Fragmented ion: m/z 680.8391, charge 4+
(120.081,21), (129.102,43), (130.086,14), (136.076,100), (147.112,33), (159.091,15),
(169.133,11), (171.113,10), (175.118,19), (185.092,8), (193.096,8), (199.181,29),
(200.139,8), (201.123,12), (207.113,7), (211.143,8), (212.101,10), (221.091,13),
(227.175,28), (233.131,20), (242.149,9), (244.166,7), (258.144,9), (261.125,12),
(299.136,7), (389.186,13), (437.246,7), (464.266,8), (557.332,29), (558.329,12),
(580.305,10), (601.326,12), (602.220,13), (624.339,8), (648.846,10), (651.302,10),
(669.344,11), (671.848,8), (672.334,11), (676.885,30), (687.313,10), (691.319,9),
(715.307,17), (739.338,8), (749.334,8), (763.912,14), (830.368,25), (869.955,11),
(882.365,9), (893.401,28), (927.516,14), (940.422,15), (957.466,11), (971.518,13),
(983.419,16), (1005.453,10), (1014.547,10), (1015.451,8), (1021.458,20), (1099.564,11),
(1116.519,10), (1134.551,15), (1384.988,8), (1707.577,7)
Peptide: M[Oxidation]TDTHIPGNPNSSPIQSPTKPESLR - 90%
PTMs: oxidation on M1
Chemical formula: C114H186N34O41S
Error: +1.4 ppm
Intensity explained: 21%
Bond coverage: 9 of 24
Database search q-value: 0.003
Precursor neutral mass: 2719.327 Da
Stretches of unproven order: M1-H5, P7-N9, P10-N11, P14-Q16, P18-K20, P21-L24
Fragment annotation: 175.118 [y1] | 185.092 [b2-64] | 221.091 [a2] | 464.266 [y8^2] | 601.326 [y5] | 602.220 [b5] | 651.302 [b6-64] | 669.344 [y19^3] | 676.885 [y12^2] | 687.313 [a6] | 715.307 [b6] | 763.912 [y14^2] | 927.516 [y8] | 983.419 [b9] | 1014.547 [y9]

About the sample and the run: The biological material was derived from Arabidopsis thaliana. Peptides were generated by digestion with trypsin. Fragmentation by HCD; spectra measured on Orbitrap Exploris 480.